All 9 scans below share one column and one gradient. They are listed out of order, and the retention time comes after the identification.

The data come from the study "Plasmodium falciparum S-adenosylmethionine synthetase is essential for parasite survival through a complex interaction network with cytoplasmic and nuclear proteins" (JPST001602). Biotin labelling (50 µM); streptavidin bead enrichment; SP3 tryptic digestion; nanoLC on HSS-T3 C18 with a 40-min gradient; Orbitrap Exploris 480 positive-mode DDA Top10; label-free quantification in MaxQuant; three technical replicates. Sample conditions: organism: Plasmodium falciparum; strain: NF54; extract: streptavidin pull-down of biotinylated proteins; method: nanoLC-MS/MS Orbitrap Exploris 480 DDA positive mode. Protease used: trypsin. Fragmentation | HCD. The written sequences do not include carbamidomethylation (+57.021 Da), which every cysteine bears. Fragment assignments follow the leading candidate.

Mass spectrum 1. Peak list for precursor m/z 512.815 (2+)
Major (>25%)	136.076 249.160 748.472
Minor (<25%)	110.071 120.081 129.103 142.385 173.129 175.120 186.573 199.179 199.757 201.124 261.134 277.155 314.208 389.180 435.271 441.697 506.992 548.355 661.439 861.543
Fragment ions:
immonium F: 120.08
immonium Y: 136.08
internal IS-CO: 173.13
y1: 175.12
internal IS: 201.12
a2: 249.16
b2: 277.16
internal ISI: 314.21
y3: 435.27
y4: 548.36
y5: 661.44
y6: 748.47
First choice: YISILFLR (prob. 0.99)
RT (min): 40.6

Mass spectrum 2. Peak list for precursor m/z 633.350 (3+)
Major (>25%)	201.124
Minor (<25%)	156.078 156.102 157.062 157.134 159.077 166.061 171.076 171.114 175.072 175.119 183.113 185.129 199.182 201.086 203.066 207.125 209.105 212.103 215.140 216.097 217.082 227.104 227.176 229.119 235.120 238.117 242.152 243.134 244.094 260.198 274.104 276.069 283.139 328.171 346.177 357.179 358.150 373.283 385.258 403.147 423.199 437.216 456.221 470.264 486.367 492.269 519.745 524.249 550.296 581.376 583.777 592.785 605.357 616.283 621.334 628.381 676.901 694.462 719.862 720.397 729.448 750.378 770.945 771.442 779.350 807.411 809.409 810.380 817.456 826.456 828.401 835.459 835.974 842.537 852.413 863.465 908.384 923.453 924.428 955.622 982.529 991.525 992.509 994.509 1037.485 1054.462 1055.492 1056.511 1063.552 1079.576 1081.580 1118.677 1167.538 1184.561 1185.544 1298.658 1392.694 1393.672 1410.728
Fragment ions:
a2: 201.12
b2: 229.12
y2: 260.20
internal LNE: 357.18
y3: 373.28
internal TSPH: 423.20
internal LLNE: 470.26
y4: 486.37
b9-H2O++: 519.75
y10++: 628.38
y11++: 676.90
y6: 729.45
y13++: 770.95
y13++ 13C: 771.44
y14-H2O++: 826.46
y14++: 835.46
y7: 842.54
y8: 955.62
b9: 1056.51
y9: 1118.68
First choice: DLETSPHYLLNEILIK (prob. 0.99)
RT (min): 39.6

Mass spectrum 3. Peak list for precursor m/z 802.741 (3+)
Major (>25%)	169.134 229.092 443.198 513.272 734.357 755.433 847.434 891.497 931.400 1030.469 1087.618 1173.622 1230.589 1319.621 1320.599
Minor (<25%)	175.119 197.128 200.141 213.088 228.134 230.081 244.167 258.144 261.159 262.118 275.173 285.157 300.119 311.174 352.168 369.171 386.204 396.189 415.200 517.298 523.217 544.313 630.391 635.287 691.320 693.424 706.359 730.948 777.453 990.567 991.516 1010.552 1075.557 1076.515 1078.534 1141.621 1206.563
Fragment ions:
y2-NH3: 258.14
y2: 275.17
internal NPV: 311.17
y3-H2O: 386.20
internal PDMV: 443.20
y4: 517.30
y9++: 544.31
y5: 630.39
b5: 635.29
a6: 706.36
b6: 734.36
y6: 777.45
b7: 847.43
y7: 891.50
y8: 990.57
b9: 1076.52
y9: 1087.62
First choice: KYPDMVINDENPVNFLLEQK (prob. 0.99)
RT (min): 39.9

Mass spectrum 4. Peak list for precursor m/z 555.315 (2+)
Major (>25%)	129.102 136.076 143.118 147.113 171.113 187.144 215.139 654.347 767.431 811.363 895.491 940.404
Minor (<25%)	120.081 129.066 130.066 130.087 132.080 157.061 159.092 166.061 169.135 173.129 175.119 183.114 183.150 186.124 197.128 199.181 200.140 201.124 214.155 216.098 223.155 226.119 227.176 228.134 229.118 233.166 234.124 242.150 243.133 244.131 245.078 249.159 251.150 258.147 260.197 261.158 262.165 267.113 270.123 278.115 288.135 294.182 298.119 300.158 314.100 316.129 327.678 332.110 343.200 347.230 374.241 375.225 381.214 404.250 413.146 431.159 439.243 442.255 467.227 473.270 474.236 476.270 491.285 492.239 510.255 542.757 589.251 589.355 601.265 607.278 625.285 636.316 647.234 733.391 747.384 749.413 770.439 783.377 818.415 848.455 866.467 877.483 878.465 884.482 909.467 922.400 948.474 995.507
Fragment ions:
y1-H2O: 129.10
y1-NH3: 130.09
immonium Y: 136.08
y1: 147.11
a2: 187.14
b2-H2O: 197.13
b2: 215.14
internal GSL: 258.15
y2: 260.20
y6++: 327.68
b3: 343.20
y3: 347.23
y4: 404.25
y8-H2O++: 439.24
y5-H2O: 473.27
y5: 491.29
y6: 654.35
y7-H2O: 749.41
y7: 767.43
y8-H2O: 877.48
y8-NH3: 878.47
y8: 895.49
First choice: TLQIYSGSLK (prob. 0.99)
Apparently also in the isolation window: AVEWDESFK (2+, m/z 555.76): b2 171.11, y2 294.18, b3 300.16, y3 381.21, y4 510.26, b5 601.27, y5 625.29, y6 811.36, y7 940.40
RT (min): 26.6

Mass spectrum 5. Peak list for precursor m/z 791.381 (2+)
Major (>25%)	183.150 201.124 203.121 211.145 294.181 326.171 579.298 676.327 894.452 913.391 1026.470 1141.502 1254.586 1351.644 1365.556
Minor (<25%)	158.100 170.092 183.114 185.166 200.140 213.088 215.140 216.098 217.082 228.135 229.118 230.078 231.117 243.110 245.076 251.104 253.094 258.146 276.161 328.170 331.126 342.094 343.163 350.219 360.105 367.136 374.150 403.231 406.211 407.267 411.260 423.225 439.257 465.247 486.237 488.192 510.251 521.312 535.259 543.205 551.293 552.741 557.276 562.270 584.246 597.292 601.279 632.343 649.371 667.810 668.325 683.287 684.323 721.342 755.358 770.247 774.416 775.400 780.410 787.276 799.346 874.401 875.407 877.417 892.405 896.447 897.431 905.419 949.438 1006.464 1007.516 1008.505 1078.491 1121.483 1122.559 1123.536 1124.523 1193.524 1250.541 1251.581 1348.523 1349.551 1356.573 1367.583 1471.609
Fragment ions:
a2: 203.12
b2: 231.12
y2-H2O: 258.15
internal PLD: 326.17
b3: 328.17
internal DLN: 343.16
y3: 423.23
internal PLDL: 439.26
y4: 510.25
y5: 597.29
y12-NH3++: 667.81
internal PLDLND: 668.33
y12++: 676.33
y6: 684.32
y7: 799.35
y8: 913.39
y9: 1026.47
y10: 1141.50
y11: 1254.59
y12: 1351.64
First choice: MVPLDLNDSSSFEK (prob. 0.99)
Apparently also in the isolation window: IVHDNPDTNDEDINMQNLFK (3+, m/z 791.37): y2 294.18, b3 350.22, y3 407.27, b4 465.25, y4 521.31, y5 649.37, y6 780.41, y7 894.45, b9 1006.46, b10 1121.48, y9 1122.56, b11 1250.54, b12 1365.56
RT (min): 31.3

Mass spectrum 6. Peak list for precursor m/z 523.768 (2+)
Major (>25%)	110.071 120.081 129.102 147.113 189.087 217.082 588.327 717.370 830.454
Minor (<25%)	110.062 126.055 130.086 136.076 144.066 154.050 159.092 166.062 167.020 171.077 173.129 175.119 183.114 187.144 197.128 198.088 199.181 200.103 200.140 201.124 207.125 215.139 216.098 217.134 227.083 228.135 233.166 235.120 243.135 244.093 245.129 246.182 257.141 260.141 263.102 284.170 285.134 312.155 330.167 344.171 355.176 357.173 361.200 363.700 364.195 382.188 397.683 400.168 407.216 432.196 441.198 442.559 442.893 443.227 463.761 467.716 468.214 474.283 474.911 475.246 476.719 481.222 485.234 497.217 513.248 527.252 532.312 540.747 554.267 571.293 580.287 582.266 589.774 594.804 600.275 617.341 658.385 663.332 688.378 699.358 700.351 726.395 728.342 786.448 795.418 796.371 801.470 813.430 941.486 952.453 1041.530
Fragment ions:
immonium W: 159.09
y1: 175.12
a2: 189.09
b2: 217.08
b3-H2O: 312.16
b3: 330.17
y2-NH3: 344.17
y2: 361.20
y6-NH3++: 407.22
b4-H2O: 441.20
y3: 474.28
y4: 588.33
y5-H2O: 699.36
y5: 717.37
y6-NH3: 813.43
y6: 830.45
y7-H2O: 941.49
First choice: SELENLWR (prob. 0.99)
RT (min): 29.8

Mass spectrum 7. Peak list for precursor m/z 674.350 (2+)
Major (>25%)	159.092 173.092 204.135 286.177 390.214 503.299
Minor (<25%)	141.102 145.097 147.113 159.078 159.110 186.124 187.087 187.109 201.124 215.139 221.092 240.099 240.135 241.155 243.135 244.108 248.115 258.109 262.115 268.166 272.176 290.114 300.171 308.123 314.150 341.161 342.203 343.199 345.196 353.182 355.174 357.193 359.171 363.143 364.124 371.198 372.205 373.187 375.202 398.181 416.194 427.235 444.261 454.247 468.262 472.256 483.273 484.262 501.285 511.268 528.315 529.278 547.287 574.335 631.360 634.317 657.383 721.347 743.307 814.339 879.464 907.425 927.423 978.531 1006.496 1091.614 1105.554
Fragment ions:
immonium W: 159.09
a2: 215.14
b2: 243.14
b3: 342.20
y5: 634.32
y6: 721.35
y7: 907.43
y8: 1006.50
y9: 1105.55
First choice: LEVVWSTTEQR (prob. 0.98)
RT (min): 28.0

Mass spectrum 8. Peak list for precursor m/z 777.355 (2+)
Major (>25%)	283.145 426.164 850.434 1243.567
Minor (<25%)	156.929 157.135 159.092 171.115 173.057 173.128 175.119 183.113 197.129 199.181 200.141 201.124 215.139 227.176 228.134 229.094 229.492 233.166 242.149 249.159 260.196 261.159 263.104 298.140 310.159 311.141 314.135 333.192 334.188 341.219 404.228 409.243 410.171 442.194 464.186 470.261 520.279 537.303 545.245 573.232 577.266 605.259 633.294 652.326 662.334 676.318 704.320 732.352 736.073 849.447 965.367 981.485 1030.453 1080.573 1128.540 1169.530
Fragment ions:
internal FD: 263.10
a2: 283.15
b2: 311.14
internal PTD: 314.14
y3: 409.24
internal FDF: 410.17
b3: 426.16
internal PTDQ: 442.19
y4-NH3: 520.28
y4: 537.30
b4: 573.23
internal PTDQY: 605.26
y5: 652.33
internal PTDQYV: 704.32
y7: 850.43
y8: 981.49
y9: 1128.54
y10: 1243.57
First choice: YFDFMPTDQYVK (prob. 0.99)
RT (min): 35.2

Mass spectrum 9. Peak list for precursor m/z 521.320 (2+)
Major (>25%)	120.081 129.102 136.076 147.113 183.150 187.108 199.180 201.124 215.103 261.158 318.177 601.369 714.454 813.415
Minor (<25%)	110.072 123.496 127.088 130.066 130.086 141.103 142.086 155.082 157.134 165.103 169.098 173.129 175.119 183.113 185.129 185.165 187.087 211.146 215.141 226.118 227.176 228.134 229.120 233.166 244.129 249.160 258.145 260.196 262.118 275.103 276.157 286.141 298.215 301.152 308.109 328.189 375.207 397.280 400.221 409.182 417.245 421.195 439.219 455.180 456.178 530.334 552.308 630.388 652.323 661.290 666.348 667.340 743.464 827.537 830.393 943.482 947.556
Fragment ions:
y1-H2O: 129.10
y1-NH3: 130.09
y1: 147.11
a2: 187.11
b2: 215.10
y2-NH3: 244.13
y2: 261.16
internal IIA: 298.22
y3-NH3: 301.15
y3: 318.18
b3: 328.19
internal VIIA: 397.28
y4-NH3: 400.22
y4: 417.25
y5: 530.33
y6: 601.37
y7: 714.45
y8: 827.54
First choice: DVIIALVGNK (prob. 0.99)
RT (min): 32.9